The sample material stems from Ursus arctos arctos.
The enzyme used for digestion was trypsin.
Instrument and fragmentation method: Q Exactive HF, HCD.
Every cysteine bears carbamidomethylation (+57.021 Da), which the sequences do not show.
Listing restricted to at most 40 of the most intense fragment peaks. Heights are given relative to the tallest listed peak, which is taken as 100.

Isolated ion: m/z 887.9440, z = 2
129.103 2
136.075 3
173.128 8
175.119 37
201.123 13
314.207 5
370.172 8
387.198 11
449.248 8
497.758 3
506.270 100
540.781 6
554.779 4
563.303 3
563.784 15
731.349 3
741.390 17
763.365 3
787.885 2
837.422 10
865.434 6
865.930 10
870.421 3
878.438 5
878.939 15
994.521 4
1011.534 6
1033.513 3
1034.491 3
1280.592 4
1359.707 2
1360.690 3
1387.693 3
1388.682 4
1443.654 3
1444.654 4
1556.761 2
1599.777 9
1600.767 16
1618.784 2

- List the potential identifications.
  TVIYGDNDRPSGIPDR
Confidence: 90%

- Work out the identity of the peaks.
  y1 (175.119) | y3 (387.198) | y7 (741.390) | y8++ (449.248) | y10++ (563.784) | y13++ (731.349) | y14++ (787.885) | y15++ (837.422) | b2 (201.123) | b3 (314.207) | b7 (763.365) | b9 (1034.491) | b13 (1388.682) | b15 (1600.767) | y3-NH3 (370.172) | y9-H2O (994.521) | y9-H2O++ (497.758) | y10-H2O++ (554.779) | y12-H2O (1280.592) | y13-H2O (1443.654) | y13-NH3 (1444.654) | y14-H2O (1556.761) | a2 (173.128) | a13 (1360.690) | parent-H2O++ (878.939) | Imm-Y (136.075)

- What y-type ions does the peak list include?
  y1, y3, y7, y8, y10, y13, y14 and y15.